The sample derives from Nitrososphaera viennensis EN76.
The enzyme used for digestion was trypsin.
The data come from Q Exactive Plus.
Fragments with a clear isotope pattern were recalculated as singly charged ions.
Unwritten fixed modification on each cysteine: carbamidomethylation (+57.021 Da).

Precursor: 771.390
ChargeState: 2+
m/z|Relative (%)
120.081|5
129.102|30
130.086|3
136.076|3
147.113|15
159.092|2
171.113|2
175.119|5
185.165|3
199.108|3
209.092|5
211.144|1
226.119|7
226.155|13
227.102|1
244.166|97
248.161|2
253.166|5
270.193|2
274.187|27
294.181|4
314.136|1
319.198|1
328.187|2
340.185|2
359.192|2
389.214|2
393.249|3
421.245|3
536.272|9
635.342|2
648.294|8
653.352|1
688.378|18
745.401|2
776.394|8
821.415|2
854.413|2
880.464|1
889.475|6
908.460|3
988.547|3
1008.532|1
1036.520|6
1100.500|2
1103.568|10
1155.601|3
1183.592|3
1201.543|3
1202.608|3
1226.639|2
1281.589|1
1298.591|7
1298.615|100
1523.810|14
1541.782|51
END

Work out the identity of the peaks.
147.113 y(1)
244.166 y(2)
359.192 y(3)
854.413 y(7)
270.193 b(2)
688.378 b(6)
745.401 b(7)
908.460 b(8)
1036.520 b(9)
1183.592 b(10)
1298.615 b(11)
129.102 y(1)-H2O
130.086 y(1)-NH3
226.155 y(2)-H2O
253.166 b(2)-NH3
1281.589 b(11)-NH3
880.464 a(8)
1008.532 a(9)
1155.601 a(10)
1541.782 precursor
120.081 imm F
136.076 imm Y

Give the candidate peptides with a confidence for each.
LRFVGDGYQFDPK
How sure: 0.99

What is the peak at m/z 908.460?
The ion at m/z 908.460 is b(8), corresponding to the first 8 residues (LRFVGDGY), charge 1+.

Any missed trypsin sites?
Cleavage was missed after R2, for a total of 1.

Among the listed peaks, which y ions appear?
y1, y2, y3 and y7.

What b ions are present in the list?
b2, b6, b7, b8, b9, b10 and b11.